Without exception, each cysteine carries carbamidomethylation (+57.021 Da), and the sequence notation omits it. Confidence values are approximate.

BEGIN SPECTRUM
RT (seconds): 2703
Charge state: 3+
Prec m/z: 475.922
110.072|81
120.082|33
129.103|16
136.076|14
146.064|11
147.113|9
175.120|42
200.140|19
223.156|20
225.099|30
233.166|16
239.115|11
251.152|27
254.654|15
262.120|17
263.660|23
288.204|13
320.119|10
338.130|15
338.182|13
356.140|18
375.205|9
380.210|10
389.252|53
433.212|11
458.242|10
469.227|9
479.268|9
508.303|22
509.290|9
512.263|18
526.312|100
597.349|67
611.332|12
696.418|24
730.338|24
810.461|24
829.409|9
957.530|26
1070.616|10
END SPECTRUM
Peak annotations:
  175.120 y1
  288.204 y2
  389.252 y3
  526.312 y4
  263.660 y4^2+
  597.349 y5
  696.418 y6
  810.461 y7
  957.530 y8
  479.268 y8^2+
  1070.616 y9
  356.140 b3
  469.227 b4
  730.338 b6
  829.409 b7
  508.303 y4-18
  509.290 y4-17
  254.654 y4-18^2+
  338.130 b3-18
  223.156 internal HL-28
  225.099 internal SH
  239.115 internal HT
  251.152 internal HL
  262.120 internal FN
  338.182 internal SHL
  375.205 internal LFN
  512.263 internal HLFN
  110.072 immonium H
  120.082 immonium F
Shortlist:
1. MSHLFNVAHTLR (high, 99%)
Modified residues: none; Molecular formula: C63H100N20O16S; Calculated mass: 1424.7347 Da; Measured neutral mass: 1424.744 Da

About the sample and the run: Origin (species): Homo sapiens. These are HCD spectra.